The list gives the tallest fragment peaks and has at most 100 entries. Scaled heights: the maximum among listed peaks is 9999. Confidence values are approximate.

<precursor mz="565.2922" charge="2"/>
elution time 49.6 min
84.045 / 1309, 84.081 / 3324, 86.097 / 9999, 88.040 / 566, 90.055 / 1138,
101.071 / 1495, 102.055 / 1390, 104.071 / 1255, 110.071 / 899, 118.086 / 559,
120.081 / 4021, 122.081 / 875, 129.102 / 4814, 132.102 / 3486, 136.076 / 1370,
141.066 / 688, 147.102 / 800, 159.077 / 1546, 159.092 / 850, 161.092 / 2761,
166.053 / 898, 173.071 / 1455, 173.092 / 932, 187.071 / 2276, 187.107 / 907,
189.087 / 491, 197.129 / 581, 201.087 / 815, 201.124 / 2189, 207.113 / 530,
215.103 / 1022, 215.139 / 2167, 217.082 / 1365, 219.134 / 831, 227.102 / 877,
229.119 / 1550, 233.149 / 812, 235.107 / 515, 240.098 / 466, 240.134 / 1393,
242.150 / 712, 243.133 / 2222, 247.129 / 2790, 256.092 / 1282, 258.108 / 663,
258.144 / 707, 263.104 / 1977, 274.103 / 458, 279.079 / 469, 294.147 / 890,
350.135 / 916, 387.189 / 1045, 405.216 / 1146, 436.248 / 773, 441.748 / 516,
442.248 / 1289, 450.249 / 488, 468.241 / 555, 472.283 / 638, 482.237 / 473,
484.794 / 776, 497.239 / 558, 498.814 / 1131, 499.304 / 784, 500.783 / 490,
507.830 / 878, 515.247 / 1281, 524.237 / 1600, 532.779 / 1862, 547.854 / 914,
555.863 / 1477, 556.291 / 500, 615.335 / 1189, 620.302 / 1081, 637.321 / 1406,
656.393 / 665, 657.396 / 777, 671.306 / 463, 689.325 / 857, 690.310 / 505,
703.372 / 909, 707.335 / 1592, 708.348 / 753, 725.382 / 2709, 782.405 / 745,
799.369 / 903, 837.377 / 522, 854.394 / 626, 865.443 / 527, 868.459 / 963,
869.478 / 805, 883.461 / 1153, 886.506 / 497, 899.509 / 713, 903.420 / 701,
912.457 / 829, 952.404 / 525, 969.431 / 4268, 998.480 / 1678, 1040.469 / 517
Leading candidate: KEQEPIGTDL (confidence 99%)
Modifications: none
Error: +3.2 ppm
Share of listed intensity explained: 32%
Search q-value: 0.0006
Neutral mass: 1128.570 Da
What each peak is: 132.10 y(1), 247.13 y(2), 615.34 y(6), 258.14 b(2), 515.25 b(4), 725.38 b(6), 782.41 b(7), 998.48 b(9), 229.12 y(2)-H2O, 387.19 y(4)-H2O, 240.13 b(2)-H2O, 497.24 b(4)-H2O, 865.44 b(8)-H2O, 556.29 parent-H2O^2, 256.09 int. GTD-H2O, 274.10 int. GTD, 84.05 E-H2O immonium, 84.08 K-NH3 immonium, 86.10 L/I immonium, 88.04 D immonium, 101.07 Q immonium, 102.06 E immonium

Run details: The sample was prepared from Homo sapiens. Protease: none. The fragmentation method was HCD, and the measurements were made on Q Exactive.